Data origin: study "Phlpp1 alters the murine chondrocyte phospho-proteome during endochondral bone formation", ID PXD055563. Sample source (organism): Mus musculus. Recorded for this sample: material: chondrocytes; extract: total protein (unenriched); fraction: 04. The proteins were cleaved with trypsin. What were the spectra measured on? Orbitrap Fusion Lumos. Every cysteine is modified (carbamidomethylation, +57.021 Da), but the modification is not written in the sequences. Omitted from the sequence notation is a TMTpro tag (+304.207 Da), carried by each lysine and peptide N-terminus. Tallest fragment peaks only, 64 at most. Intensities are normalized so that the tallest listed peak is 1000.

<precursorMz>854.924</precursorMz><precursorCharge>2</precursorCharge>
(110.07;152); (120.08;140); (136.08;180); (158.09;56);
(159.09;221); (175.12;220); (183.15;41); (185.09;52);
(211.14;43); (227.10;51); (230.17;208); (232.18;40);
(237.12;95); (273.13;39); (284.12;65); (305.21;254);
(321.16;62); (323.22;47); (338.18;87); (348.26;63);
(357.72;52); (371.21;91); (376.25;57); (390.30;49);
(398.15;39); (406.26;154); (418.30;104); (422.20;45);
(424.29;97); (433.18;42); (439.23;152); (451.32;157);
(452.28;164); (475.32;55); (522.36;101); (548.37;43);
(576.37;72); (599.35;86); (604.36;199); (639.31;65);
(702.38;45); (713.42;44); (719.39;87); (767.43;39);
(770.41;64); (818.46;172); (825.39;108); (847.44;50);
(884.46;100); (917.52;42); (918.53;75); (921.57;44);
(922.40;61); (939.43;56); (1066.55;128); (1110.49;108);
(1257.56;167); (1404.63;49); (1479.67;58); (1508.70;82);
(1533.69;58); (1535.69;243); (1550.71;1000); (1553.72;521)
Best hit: FFGNNWAETYR
Confidence in the match: 99%
Modified residues: only the fixed ones
Calculated mass: 1707.8330 Da
Protein: Aflatoxin B1 aldehyde reductase member 2 (Akr7a2, Q8CG76)
Protein positions: 259-269
Taxon: Mus musculus
Residues whose order the peaks leave open: G3-N4, A7-E8
What each peak is:
(110.07;152) = n/a; (120.08;140) = immonium F; (136.08;180) = immonium Y; (158.09;56) = y1-NH3;
(159.09;221) = immonium W; (175.12;220) = y1; (183.15;41) = n/a; (185.09;52) = n/a;
(211.14;43) = n/a; (227.10;51) = n/a; (230.17;208) = n/a; (232.18;40) = n/a;
(237.12;95) = n/a; (273.13;39) = n/a; (284.12;65) = n/a; (305.21;254) = intact tag;
(321.16;62) = y2-NH3; (323.22;47) = n/a; (338.18;87) = y2; (348.26;63) = n/a;
(357.72;52) = n/a; (371.21;91) = n/a; (376.25;57) = n/a; (390.30;49) = n/a;
(398.15;39) = n/a; (406.26;154) = n/a; (418.30;104) = n/a; (422.20;45) = y3-NH3;
(424.29;97) = a1; (433.18;42) = int(FGNN); (439.23;152) = y3; (451.32;157) = n/a;
(452.28;164) = b1; (475.32;55) = n/a; (522.36;101) = n/a; (548.37;43) = n/a;
(576.37;72) = n/a; (599.35;86) = b2; (604.36;199) = n/a; (639.31;65) = y5;
(702.38;45) = n/a; (713.42;44) = n/a; (719.39;87) = n/a; (767.43;39) = n/a;
(770.41;64) = b4; (818.46;172) = n/a; (825.39;108) = y6; (847.44;50) = n/a;
(884.46;100) = b5; (917.52;42) = n/a; (918.53;75) = n/a; (921.57;44) = n/a;
(922.40;61) = y7-NH3; (939.43;56) = y7; (1066.55;128) = n/a; (1110.49;108) = y9;
(1257.56;167) = y10; (1404.63;49) = n/a; (1479.67;58) = n/a; (1508.70;82) = n/a;
(1533.69;58) = n/a; (1535.69;243) = n/a; (1550.71;1000) = n/a; (1553.72;521) = n/a